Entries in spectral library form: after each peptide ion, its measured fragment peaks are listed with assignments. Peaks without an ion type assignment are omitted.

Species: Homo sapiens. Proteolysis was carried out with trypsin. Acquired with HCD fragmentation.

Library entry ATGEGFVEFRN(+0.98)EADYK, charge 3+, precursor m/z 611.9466
102.055	24	imm E
120.081	31	imm F
129.102	30	y1-18
130.086	11	y1-17
136.076	33	imm Y
141.066	7	internal TG-18
145.097	59	a2
147.113	28	y1
155.081	11	b2-18
159.076	20	internal TG
173.092	43	b2
187.071	20	internal GE
201.123	9	internal VE-28
212.103	16	b3-18
229.118	8	internal VE
244.093	7	internal GEG
245.076	9	internal N(+0.98)E
292.165	7	y2-18
310.176	84	y2
431.140	11	internal N(+0.98)EAD
496.240	9	y4
586.768	11	y9^2+
625.281	15	y5
636.299	19	y10^2+
709.837	11	y11^2+
738.343	57	y12^2+
793.862	7	y13-18^2+
802.863	22	y13^2+
831.375	100	y14^2+
881.896	10	y15^2+
Estimated probability: 99%

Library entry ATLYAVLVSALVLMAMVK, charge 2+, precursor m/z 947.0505
136.077	25	imm Y
147.114	11	y1
171.114	5	internal AV
173.091	7	b2
235.108	7	internal YA
268.166	42	b3-18
284.198	7	internal AVL
286.177	12	b3
334.177	8	internal YAV
348.192	10	internal LYA
377.223	28	y3
378.202	8	internal TLY
447.260	12	internal LYAV
448.262	32	y4
449.246	12	b4
502.262	22	b5-18
520.277	31	b5
579.303	28	y5
601.330	47	b6-18
619.348	42	b6
692.386	30	y6
714.425	8	b7-18
732.426	15	b7
904.538	30	y8
975.574	39	y9
1062.609	100	y10
1161.678	87	y11
1274.767	87	y12
1373.831	41	y13
1374.839	47	y13 M+1
1444.877	31	y14
Estimated probability: 99%